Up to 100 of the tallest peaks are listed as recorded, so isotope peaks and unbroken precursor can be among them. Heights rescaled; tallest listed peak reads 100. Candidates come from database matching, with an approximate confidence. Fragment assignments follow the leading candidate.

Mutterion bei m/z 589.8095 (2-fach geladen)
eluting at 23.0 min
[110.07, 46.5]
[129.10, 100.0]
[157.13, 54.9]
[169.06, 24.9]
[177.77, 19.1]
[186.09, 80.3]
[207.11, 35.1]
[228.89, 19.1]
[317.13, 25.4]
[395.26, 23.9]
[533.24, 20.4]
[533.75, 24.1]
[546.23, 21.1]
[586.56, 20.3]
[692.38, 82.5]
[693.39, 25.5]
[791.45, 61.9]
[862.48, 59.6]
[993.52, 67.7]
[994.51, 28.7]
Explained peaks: 692.38: y6+ | 186.09: b2+ | 993.52: y9+ | 791.45: y7+ | 862.48: y8+ | 317.13: b3+ | 169.06: b2-NH3+
Interpretation: GQMAVTALTMR
Probability correct: 90%
Mods: none; Formula: C48H87N15O15S2; Theoretical neutral mass: 1177.5947 Da; Protein match: Gfo/Idh/MocA family oxidoreductase (CPZ25_003005, A0A4P9C6W1); Residues: 220-230; Measured neutral mass: 1177.604 Da; Order not fixed by the main ion series: G1-Q2, T6-R11

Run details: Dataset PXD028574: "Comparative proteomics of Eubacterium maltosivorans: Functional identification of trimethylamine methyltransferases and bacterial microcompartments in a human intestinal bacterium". Source organism: Eubacterium maltosivorans. Cell pellets were sonicated, reduced (DTT), denatured (urea), alkylated (acrylamide), cleaned up by PAC on speedbeads, trypsin-digested overnight; peptides analysed by nanoLC-MS/MS on an Orbitrap Exploris 480. Experimental condition: material: cells; medium: basal medium with 2.5 g/L peptone and 2.5 g/L yeast extract; treatment: betaine; dose: 20 mM; time: late exponential phase. Proteins were cut into peptides with trypsin. Measured on Orbitrap Exploris 480 (HCD).